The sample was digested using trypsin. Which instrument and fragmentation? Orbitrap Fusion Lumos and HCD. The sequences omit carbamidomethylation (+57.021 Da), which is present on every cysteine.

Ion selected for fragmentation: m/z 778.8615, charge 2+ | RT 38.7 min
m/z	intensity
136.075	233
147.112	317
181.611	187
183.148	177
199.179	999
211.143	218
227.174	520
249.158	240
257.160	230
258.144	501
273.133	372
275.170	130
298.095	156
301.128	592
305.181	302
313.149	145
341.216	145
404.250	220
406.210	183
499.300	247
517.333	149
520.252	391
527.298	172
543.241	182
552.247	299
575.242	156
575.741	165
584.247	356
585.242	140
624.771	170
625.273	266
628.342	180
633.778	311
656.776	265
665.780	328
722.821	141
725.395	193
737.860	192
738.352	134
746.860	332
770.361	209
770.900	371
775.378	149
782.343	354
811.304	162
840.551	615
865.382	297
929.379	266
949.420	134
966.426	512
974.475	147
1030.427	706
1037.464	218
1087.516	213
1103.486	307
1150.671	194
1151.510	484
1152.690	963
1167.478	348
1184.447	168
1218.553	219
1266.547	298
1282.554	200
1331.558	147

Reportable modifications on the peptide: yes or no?
The answer is yes: oxidation on M6.

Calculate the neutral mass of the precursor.
Applying (m/z − 1.00728) × 2 yields 1555.708 Da.

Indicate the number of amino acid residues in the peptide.
It has 12 residues.

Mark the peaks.
147.11 = y1 +K | 275.17 = y2 +Q | 406.21 = y3 +M | 520.25 = y4 +N | 782.34 = y6 +FD | 929.38 = y7 +M[Oxidation] | 1030.43 = y8 +T | 1167.48 = y9 +H | 584.25 = y9²⁺ | 665.78 = y10²⁺ +Y | 227.17 = b2 +II | 527.30 = b4 +YH | 628.34 = b5 +T | 775.38 = b6 +M[Oxidation] | 1037.46 = b8 +FD | 1151.51 = b9 +N | 1282.55 = b10 +M | 257.16 = y2-H2O | 258.14 = y2-NH3 | 865.38 = y7-CH4SO | 966.43 = y8-CH4SO | 1103.49 = y9-CH4SO | 552.25 = y9-CH4SO²⁺ | 575.24 = y9-H2O²⁺ | 1266.55 = y10-CH4SO | 633.78 = y10-CH4SO²⁺ | 656.78 = y10-H2O²⁺ | 1087.52 = b9-CH4SO | 1218.55 = b10-CH4SO | 199.18 = a2 | 499.30 = a4 | 746.86 = prec-CH4SO²⁺ | 273.13 = internal YH-CO | 301.13 = internal YH | 136.08 = Imm-Y | 575.74 = y9-H2O²⁺+i

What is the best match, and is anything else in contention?
IIYHTM[Oxidation]FDNMQK
Assignment confidence: high

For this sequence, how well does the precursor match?
Calculated m/z 778.8654 implies an error of -5.1 ppm.

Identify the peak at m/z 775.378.
Identity of m/z 775.378: b6 - the first 6 residues (IIYHTM), charge 1+.

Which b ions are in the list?
b2, b4, b5, b6, b8, b9 and b10.

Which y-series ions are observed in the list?
y1, y2, y3, y4, y6, y7, y8, y9 and y10.